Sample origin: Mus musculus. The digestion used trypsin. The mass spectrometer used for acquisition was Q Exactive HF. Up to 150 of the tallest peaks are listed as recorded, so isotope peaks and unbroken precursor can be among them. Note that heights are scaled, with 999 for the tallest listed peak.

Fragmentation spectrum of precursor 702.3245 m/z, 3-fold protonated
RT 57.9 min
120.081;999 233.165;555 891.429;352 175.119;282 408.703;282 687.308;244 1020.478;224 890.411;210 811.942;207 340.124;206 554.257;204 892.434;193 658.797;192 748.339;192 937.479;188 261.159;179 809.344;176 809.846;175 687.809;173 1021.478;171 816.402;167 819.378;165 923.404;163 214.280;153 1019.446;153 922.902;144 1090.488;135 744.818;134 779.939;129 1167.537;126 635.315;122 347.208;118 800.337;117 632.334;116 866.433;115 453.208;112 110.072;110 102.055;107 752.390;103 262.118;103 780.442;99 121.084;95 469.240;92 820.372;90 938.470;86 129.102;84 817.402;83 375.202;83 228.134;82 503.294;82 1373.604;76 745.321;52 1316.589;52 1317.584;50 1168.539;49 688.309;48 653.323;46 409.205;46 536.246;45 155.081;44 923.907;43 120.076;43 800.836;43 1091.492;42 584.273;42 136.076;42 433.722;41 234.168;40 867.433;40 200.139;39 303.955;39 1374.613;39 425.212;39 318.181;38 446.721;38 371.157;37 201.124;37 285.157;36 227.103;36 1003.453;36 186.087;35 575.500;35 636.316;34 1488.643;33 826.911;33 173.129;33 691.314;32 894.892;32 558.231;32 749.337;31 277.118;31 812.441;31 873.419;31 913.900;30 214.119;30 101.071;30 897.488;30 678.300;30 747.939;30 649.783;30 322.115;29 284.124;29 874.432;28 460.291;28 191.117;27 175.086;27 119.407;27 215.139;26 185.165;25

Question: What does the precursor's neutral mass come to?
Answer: Multiplying (m/z − 1.00728) by 3 gives a neutral mass of 2103.952 Da.

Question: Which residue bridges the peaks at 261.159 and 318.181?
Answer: The gap comes to 57.022. The residue that fits is glycine (G), residue mass 57.021.

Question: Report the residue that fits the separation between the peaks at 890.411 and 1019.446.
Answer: The step is 129.035; glutamate (E) has residue mass 129.043 and matches it.

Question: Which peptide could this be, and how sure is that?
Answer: IFGGIEDGPEAEAAGHTYDR
Probability correct: 99%

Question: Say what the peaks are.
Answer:
- 120.081: F immonium
- 233.165: a2
- 175.119: y1
- 687.308: y13^2+
- 890.411: y8
- 554.257: y4
- 658.797: y12^2+
- 748.339: y6
- 261.159: b2
- 809.344: y15^2+
- 809.846: y15^2+ M+1
- 687.809: y13^2+ M+1
- 819.378: y7
- 923.404: y18^2+ M+1
- 1019.446: y9
- 922.902: y18^2+
- 1090.488: y10
- 744.818: y14^2+
- 347.208: a4
- 800.337: y15-H2O^2+
- 453.208: y3
- 110.072: H immonium
- 102.055: E immonium
- 262.118: int FGG
- 121.084: F immonium M+1
- 375.202: b4
- 228.134: int GGI
- 1373.604: y13
- 745.321: y14^2+ M+1
- 1316.589: y12
- 1317.584: y12 M+1
- 688.309: y13^2+ M+2
- 536.246: y4-H2O
- 155.081: int GP
- 923.907: y18^2+ M+2
- 800.836: y15-H2O^2+ M+1
- 1091.492: y10 M+1
- 136.076: Y immonium
- 234.168: a2 M+1
- 1374.613: y13 M+1
- 318.181: b3
- 227.103: int PE
- 1488.643: y14
- 691.314: y5
- 749.337: y6 M+1
- 913.900: y18-H2O^2+
- 678.300: y13-H2O^2+
- 649.783: y12-H2O^2+
- 284.124: int GPE

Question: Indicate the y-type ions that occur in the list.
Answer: y1, y3, y4, y5, y6, y7, y8, y9, y10, y12, y13, y14, y15 and y18.

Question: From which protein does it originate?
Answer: GTP-binding protein RAD (Rrad, O88667), residues 110 to 129.